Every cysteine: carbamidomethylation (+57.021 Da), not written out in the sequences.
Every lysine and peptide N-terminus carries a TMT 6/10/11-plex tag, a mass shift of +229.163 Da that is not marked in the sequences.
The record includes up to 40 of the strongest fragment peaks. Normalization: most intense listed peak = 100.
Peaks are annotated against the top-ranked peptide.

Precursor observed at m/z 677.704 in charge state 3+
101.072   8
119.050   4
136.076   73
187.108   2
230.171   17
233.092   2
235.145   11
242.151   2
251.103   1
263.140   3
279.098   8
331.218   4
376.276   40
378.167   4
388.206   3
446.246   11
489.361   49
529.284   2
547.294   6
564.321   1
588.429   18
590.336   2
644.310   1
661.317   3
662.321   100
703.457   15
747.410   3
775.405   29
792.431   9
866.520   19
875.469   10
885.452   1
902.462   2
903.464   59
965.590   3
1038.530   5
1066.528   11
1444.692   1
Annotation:
immonium Q	101.072
immonium Y	136.076
intact tag	230.171
int YV-CO	235.145
int LQ	242.151
int YD-CO	251.103
int YV	263.140
int YD	279.098
b1	331.218
y1	376.276
int VYD	378.167
b2	446.246
y2	489.361
b3-H2O	529.284
b3	547.294
y3	588.429
b4-H2O	644.310
b4	662.321
y4	703.457
a5	747.410
b5	775.405
y5	866.520
a6	875.469
b6-H2O	885.452
b6	903.464
y6	965.590
a7	1038.530
b7	1066.528
Sequences that fit:
1) TDTDLQYVYDVLK | 0.99
Mods: only the fixed ones
Chemical formula: C87[13C]8H149N17[15N]2O29
Backbone bonds with an ion: 12 of 12
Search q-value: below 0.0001
Taxon: Danio rerio

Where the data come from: Sample species: Danio rerio. Experimental condition: material: testis; time: 21 days exposure. Protein digestion was performed with trypsin. The mass spectrometer used for acquisition was Q Exactive.